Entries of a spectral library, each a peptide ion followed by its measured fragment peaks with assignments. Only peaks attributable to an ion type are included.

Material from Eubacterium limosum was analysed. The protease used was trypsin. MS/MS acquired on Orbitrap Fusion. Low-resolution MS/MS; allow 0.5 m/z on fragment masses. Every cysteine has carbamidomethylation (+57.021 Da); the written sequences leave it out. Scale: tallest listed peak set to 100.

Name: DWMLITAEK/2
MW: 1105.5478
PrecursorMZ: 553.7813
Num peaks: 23
274.15 25 a2
284.14 27 b2-H2O
302.15 48 b2
347.11 16 y3
433.20 28 b3
434.17 8 b3 iso1
448.30 41 y4
449.31 8 y4 iso1
544.99 38 parent-H2O^2
546.28 31 b4
561.30 41 y5
562.46 10 y5 iso1
659.36 30 b5
660.41 9 b5 iso1
674.48 50 y6
675.40 13 y6 iso1
732.41 10 a6
760.39 12 b6
787.42 5 y7-H2O
805.51 100 y7
806.45 31 y7 iso1
960.61 9 b8
961.45 5 b8 iso1
Certainty: secure, 99%

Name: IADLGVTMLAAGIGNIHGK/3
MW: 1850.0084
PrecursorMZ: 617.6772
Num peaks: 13
185.08 2 b2
300.26 7 b3
385.30 6 a4
413.26 3 b4
470.41 2 b5
568.41 1 y5
569.42 2 b6
642.10 10 y13^2
691.39 3 y14^2
720.19 51 y15^2
776.69 11 y16^2
834.19 100 y17^2
869.43 9 y18^2
Certainty: secure, 99%

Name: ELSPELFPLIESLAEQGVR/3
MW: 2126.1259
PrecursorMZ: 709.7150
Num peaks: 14
274.21 18 y2
331.20 29 y3
588.31 39 y5
589.36 14 y5 iso1
656.28 31 y12^2
659.45 63 y6
660.33 20 y6 iso1
669.30 32 b6
726.12 41 b13-H2O^2
770.61 38 b14^2
816.37 22 b7
899.65 100 y16^2
927.67 56 b17^2
977.28 66 b18^2
Certainty: secure, 99%

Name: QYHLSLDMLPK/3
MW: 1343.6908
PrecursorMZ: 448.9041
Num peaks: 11
244.31 4 y2
357.32 3 y3
443.24 100 parent-H2O^3
488.36 5 y4
489.27 2 y4 iso1
603.33 5 y5
604.28 2 y5 iso1
612.34 2 b5-NH3
613.37 1 b5-NH3 iso1
716.47 2 y6
717.40 1 y6 iso1
Certainty: secure, 99%

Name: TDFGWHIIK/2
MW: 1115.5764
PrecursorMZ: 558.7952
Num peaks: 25
189.14 2 a2
217.15 8 b2
260.26 6 y2
364.25 3 b3
373.35 5 y3
421.22 2 b4
450.97 100 y7^2
508.50 9 y8^2
510.40 19 y4
511.41 4 y4 iso1
550.00 22 parent-H2O^2
607.32 5 b5
608.31 1 b5 iso1
696.51 10 y5
697.45 4 y5 iso1
744.36 5 b6
745.38 1 b6 iso1
753.45 28 y6
754.46 14 y6 iso1
857.48 10 b7
858.45 4 b7 iso1
900.54 27 y7
901.53 13 y7 iso1
970.56 17 b8
971.52 7 b8 iso1
Certainty: secure, 99%